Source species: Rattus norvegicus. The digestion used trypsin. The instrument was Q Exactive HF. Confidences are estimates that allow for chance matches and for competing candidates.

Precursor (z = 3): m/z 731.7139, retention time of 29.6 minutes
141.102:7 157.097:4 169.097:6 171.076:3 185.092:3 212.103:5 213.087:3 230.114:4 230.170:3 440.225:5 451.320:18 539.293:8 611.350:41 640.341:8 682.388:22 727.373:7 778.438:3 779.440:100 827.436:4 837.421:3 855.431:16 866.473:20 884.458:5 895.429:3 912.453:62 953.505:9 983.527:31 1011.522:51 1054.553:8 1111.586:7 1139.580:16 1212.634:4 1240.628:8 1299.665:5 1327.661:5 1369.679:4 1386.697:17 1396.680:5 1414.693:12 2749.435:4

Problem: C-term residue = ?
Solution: K = lysine.

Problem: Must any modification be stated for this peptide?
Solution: Yes. What should be reported: carbamidomethylation on C17 and a TMTpro tag on K18.

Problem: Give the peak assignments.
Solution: y1 +K(tmtpro) at 451.32; y2 +C(cam) at 611.35; y3 +A at 682.39; y4 +P at 779.44; y5 +S at 866.47; y6 +S at 953.51; y7 +T at 1054.55; b4 at 440.23; b5 +V at 539.29; b6 +T at 640.34; b7 +S at 727.37; b8 +Q at 855.43; b9 +G at 912.45; b10 +V at 1011.52; b11 +Q at 1139.58; b12 +T at 1240.63; b13 +S at 1327.66; b14 +S at 1414.69; b4-NH3^2 at 212.10; b8-H2O at 837.42; b9-NH3 at 895.43; b14-H2O at 1396.68; a8 at 827.44; a9 at 884.46; a10 at 983.53; a11 at 1111.59; a12 at 1212.63; a13 at 1299.67; a14 at 1386.70; PA-CO internal at 141.10; GV internal at 157.10; PA internal at 169.10; SP internal at 185.09; QT internal at 230.11

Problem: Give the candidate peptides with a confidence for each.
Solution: RGPEVTSQGVQTSSPAC(cam)K(tmtpro)
ID confidence: 99%
Also possible: none close

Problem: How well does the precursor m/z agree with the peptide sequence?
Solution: Referenced to the computed m/z of 731.7133, the error is +0.8 ppm.

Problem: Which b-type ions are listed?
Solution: b4, b5, b6, b7, b8, b9, b10, b11, b12, b13 and b14.

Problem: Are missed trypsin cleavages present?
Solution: 1, after R1.